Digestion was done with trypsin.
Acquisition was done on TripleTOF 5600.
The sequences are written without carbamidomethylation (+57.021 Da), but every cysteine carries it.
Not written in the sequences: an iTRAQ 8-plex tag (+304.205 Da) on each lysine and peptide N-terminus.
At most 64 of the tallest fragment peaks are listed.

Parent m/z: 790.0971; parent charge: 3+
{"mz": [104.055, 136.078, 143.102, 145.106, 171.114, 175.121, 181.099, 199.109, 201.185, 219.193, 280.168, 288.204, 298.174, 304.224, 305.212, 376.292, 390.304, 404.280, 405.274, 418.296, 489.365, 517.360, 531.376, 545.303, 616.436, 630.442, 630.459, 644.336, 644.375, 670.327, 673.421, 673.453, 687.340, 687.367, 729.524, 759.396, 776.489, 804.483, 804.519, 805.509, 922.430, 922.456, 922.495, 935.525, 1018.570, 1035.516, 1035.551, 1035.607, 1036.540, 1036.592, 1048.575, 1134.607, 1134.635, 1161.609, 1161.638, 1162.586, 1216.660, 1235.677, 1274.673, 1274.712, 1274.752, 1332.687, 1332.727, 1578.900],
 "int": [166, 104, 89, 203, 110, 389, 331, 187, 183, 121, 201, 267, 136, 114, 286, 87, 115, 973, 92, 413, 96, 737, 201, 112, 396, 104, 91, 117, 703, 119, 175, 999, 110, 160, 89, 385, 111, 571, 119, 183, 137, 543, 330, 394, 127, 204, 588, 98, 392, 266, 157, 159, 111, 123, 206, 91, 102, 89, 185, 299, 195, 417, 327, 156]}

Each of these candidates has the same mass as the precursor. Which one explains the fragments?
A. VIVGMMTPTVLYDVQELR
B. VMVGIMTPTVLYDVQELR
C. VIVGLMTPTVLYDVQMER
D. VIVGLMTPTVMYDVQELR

A = VIVGMMTPTVLYDVQELR. For the b and y ions, the match counts are 17 for A, 14 for B, 5 for C and 10 for D.

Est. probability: 0.99
Peak identities: imm M at 104.055, imm Y at 136.078, TP-CO internal at 171.114, y1 at 175.121, TP internal at 199.109, y2 at 288.204, PTV internal at 298.174, tag ion at 305.212, a1 at 376.292, b1 at 404.280, a2 at 489.365, b2 at 517.360, y4 at 545.303, b3 at 616.436, y5 at 644.375, b4 at 673.453, y6 at 759.396, b5 at 804.483, y7 at 922.456, b6 at 935.525, b7-H2O at 1018.570, y8 at 1035.551, b7 at 1036.592, y9 at 1134.607, b9-H2O at 1216.660, y10 at 1235.677, y11 at 1332.727